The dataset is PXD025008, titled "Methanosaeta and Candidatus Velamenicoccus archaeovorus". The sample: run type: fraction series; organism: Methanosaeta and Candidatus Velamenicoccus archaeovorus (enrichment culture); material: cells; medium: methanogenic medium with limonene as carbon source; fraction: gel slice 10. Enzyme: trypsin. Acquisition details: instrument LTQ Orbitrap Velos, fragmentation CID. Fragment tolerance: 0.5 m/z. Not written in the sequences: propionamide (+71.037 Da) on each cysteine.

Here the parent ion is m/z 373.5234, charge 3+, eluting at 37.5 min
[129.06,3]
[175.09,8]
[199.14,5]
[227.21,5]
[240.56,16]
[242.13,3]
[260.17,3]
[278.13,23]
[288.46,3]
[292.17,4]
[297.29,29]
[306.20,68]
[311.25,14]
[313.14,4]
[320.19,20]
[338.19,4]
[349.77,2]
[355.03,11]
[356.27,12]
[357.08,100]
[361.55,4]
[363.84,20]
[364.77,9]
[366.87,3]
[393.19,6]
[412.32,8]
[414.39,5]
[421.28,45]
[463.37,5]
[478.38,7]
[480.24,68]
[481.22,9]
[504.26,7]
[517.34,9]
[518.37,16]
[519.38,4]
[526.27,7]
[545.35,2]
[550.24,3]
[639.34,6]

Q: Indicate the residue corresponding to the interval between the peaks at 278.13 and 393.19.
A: The gap comes to 115.06. The residue that fits is aspartate (D), residue mass 115.03.

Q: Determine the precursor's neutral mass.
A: 1117.548 Da, which is the difference m/z − 1.00728 multiplied by 3.

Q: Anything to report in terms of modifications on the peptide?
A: The answer is no.

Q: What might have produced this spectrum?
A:
- YKFSISDMK, almost certain

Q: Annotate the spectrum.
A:
- 129.06: y1-18
- 240.56: y4^2
- 260.17: y2-18
- 278.13: y2
- 292.17: b2
- 297.29: y5^2
- 311.25: b5-18^2
- 320.19: b5^2
- 363.84: b6^2
- 393.19: y3
- 414.39: y7^2
- 421.28: b7^2
- 480.24: y4
- 481.22: y4 13C
- 526.27: b4
- 639.34: b5

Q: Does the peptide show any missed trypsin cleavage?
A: Missed after K2; count 1.

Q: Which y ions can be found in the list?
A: y2, y3, y4, y5 and y7.

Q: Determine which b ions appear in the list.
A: b2, b4, b5, b6 and b7.